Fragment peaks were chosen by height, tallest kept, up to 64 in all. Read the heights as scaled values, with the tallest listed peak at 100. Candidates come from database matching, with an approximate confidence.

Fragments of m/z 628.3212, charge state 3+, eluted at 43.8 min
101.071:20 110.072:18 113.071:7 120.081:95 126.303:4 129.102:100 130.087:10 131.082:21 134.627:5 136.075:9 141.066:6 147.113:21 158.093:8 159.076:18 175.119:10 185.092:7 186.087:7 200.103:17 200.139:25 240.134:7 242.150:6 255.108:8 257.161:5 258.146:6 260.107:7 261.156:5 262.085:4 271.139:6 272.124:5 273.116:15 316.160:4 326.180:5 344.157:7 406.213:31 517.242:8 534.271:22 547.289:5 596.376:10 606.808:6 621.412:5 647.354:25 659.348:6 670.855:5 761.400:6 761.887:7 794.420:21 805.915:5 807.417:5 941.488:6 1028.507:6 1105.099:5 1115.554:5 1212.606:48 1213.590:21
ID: ASNAQAKPSSFFLQMQK
Assignment confidence: 99%
Modifications: none | Elemental formula: C83H131N23O25S | Theoretical neutral mass: 1881.9407 Da | Mass error: +0.6 ppm | Explained intensity: 82% | Bonds covered: 12 of 16 | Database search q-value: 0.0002 | Protein: Cordon-bleu protein-like 1 (COBLL1, Q53SF7) | Protein positions: 857-873
Matched peaks:
101.071 20 imm. Q
110.072 18 ?
113.071 7 ?
120.081 95 imm. F
126.303 4 ?
129.102 100 y1-H2O
130.087 10 y1-NH3
131.082 21 a2
134.627 5 ?
136.075 9 ?
141.066 6 b2-H2O
147.113 21 y1
158.093 8 NA-CO internal
159.076 18 b2
175.119 10 ?
185.092 7 PS internal
186.087 7 NA internal
200.103 17 AQ internal
200.139 25 AK internal
240.134 7 ?
242.150 6 LQ internal
255.108 8 b3-H2O
257.161 5 y2-H2O
258.146 6 y2-NH3
260.107 7 QM internal
261.156 5 ?
262.085 4 ?
271.139 6 AQA internal
272.124 5 PSS internal
273.116 15 b3
316.160 4 a4
326.180 5 ?
344.157 7 b4
406.213 31 y3
517.242 8 y4-NH3
534.271 22 y4
547.289 5 ?
596.376 10 ?
606.808 6 y10^2
621.412 5 ?
647.354 25 y5
659.348 6 ?
670.855 5 y11^2
761.400 6 y13-H2O^2
761.887 7 y13-NH3^2
794.420 21 y6
805.915 5 y14^2
807.417 5 ?
941.488 6 y7
1028.507 6 ?
1105.099 5 ?
1115.554 5 y9
1212.606 48 y10
1213.590 21 ?

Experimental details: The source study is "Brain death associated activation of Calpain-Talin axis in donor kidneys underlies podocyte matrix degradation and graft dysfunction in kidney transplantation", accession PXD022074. Organism: Homo sapiens. The study asks whether proteolytic degradation of podocyte cytoskeletal proteins in kidneys donated after brain death relates to post-transplant graft dysfunction. Pooled donor kidney biopsies from suboptimal and good outcome groups were separated by SDS-PAGE, and gel lanes were cut into slices for protein topography and migration analysis (PROTOMAP). Each pool was run in two aliquot lanes. Sample details: run type: fraction series; material: kidney cortex biopsy, pooled; fraction: gel slice 06. Enzyme: trypsin. Run on Q Exactive HF.